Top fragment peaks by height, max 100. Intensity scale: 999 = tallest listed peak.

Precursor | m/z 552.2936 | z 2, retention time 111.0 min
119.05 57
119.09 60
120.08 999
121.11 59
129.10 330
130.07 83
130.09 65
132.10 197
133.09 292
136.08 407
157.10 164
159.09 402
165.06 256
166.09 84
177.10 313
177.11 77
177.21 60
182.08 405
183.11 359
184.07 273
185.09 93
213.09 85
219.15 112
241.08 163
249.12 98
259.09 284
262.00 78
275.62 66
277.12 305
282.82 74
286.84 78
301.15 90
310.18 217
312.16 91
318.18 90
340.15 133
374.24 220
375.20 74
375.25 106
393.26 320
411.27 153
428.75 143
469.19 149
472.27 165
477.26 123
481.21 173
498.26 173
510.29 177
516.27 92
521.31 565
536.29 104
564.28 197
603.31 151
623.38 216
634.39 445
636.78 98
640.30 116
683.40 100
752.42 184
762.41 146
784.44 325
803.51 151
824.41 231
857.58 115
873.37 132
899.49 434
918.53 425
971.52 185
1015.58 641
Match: GFFEISIKY, probability 99%
Mods: none
Formula: C55H78N10O14
Monoisotopic mass: 1102.5699 Da
Backbone bonds with an ion: 6 of 8
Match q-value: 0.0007
From protein: Protein furry homolog (FRY, Q5TBA9)
Location: 8-16
Neutral mass: 1102.573 Da
Order taken from the database: G1-F2, S6-I7
Ions assigned: 120.08 F immonium; 136.08 Y immonium; 177.10 a(2); 182.08 y(1); 310.18 y(2); 481.21 b(4); 510.29 y(4); 623.38 y(5); 752.42 y(6); 899.49 y(7)

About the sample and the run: Derived from Homo sapiens. Sample details: material: primary tumor tissue (colon); clinical group: colorectal adenocarcinoma; extract: HLA class I peptides (W6/32 immunoprecipitation). Undigested sample; no protease applied. The data come from Orbitrap Ascend.